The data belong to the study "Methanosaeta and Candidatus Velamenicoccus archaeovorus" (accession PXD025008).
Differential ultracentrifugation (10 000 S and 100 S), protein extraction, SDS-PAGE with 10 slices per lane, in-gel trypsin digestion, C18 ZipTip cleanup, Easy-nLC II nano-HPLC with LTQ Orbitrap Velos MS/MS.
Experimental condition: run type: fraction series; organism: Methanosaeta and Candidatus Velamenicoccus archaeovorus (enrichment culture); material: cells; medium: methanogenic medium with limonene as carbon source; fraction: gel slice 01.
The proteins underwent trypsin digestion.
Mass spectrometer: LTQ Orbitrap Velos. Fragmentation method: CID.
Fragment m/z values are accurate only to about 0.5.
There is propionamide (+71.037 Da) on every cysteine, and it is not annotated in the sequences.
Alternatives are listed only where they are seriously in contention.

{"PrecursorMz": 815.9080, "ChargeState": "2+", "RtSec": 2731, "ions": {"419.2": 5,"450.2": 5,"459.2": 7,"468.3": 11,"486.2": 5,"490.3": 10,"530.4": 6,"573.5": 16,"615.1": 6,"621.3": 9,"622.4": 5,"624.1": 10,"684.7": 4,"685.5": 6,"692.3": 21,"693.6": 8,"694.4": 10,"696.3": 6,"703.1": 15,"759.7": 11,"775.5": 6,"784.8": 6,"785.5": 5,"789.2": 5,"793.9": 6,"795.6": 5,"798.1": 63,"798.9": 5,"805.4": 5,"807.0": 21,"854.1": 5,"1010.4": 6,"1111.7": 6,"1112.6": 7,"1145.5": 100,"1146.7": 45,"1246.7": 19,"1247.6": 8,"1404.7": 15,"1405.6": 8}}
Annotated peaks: y3 (419.2); y4 (490.3); y5 (621.3); y6 (692.3); y7 (805.4); y10 (1145.5); y10^2 (573.5); y11 (1246.7); y11^2 (624.1); y13 (1404.7); y13^2 (703.1); y14^2 (759.7); b5 (486.2); b5-H2O (468.3); b7-H2O (694.4); parent-H2O^2 (807.0); y5 iso1 (622.4); y10 iso1 (1146.7); y11 iso1 (1247.6); y13 iso1 (1405.6)
Interpretation: ILGTTPENIAMAEDR
Certainty: 99%
Other possibilities: -
Molecular formula: C68H115N19O25S
Calculated monoisotopic mass: 1629.8032 Da
Matched intensity: 67%
Bonds covered: 9 of 14
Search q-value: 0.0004